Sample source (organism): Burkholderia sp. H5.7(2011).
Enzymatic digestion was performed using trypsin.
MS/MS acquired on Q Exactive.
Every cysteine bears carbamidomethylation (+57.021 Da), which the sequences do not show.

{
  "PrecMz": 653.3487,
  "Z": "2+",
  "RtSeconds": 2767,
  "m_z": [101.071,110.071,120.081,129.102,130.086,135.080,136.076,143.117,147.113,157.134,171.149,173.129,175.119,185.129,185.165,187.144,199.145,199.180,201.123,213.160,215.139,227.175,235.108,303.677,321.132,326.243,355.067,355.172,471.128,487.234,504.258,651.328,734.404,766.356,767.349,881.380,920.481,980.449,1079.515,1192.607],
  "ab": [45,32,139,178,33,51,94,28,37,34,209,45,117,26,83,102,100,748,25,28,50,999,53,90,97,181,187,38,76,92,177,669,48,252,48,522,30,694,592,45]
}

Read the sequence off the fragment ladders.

Taking the precursor at m/z 653.3487 with its charge of 2+, we get a neutral mass of 1304.683 Da.

y series, C-terminal residue first, counted from water plus a proton (19.018):
y1 175.119: +156.101 = R
y? 504.258: +329.139 = an unread stretch
y? 651.328: +147.070 = F
y? 766.356: +115.028 = D
y? 881.380: +115.024 = D
y? 980.449: +99.069 = V
y? 1079.515: +99.066 = V
y? 1192.607: +113.092 = L/I
Between the last y ion and the whole peptide (MH+): 113.08 = L/I

b series, read from the N-terminus, starting from a proton (1.007):
b2 227.175: +226.168 = maybe L/I + L/I
b3 326.243: +99.068 = V

Reading, N- to C-terminus: LLVVDDF[329.139 Da]R (unresolved stretches are given as masses). L = Leu or Ile.

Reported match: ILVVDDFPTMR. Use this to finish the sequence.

The gap of 329.139 is PTM, calculated 329.141.
Peptide mass: 1304.680 Da (calculated).

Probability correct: 0.99
Ion assignments: 227.18: b2+; 199.18: a2+; 980.45: y8+; 651.33: y5+; 1079.52: y9+; 881.38: y7+; 766.36: y6+; 171.15: int(VV-CO); 326.24: b3+; 504.26: y4+; 120.08: imm. F; 175.12: y1+; 199.15: int(VV); 487.23: y4-NH3+; 185.17: int(LV-CO); 1192.61: y10+; 213.16: int(LV)